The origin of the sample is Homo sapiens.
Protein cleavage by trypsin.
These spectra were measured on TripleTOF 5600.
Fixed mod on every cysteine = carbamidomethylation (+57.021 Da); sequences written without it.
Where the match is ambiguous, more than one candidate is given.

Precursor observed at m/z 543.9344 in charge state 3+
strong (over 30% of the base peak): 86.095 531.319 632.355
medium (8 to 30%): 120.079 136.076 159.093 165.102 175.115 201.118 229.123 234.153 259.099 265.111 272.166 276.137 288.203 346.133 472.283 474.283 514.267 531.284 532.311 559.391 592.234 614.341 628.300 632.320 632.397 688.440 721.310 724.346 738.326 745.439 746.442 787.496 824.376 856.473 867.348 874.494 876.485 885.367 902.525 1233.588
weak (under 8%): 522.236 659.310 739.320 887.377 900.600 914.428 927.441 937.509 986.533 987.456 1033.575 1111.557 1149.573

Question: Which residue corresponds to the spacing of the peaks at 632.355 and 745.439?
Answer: Delta = 113.084; match: leucine or isoleucine (L/I) (residue mass 113.084).

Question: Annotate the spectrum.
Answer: y2 +LR 288.203, y3 +W 474.283, y5 +TG 632.355, y6 +L 745.439, y7 +E 874.494, b2 +FQ 276.137, b7 885.367, y5-H2O 614.341, y7-H2O 856.473, y9-NH3 1149.573, b7-H2O 867.348, L/I immonium 86.095, F immonium 120.079, Y immonium 136.076, W immonium 159.093

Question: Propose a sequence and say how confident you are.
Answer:
1) FQSTYEELTGWLR - secure

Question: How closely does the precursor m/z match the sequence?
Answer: m/z (calc) = 543.9351; error = -1.3 ppm.

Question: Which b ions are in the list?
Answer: b2 and b7.

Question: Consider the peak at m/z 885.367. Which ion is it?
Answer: At m/z 885.367 the ion is b7, which denotes the first 7 residues (FQSTYEE), charge 1+.

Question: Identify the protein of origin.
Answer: Microtubule-actin cross-linking factor 1, isoforms 6/7 (MACF1, O94854), residues 1694 to 1706.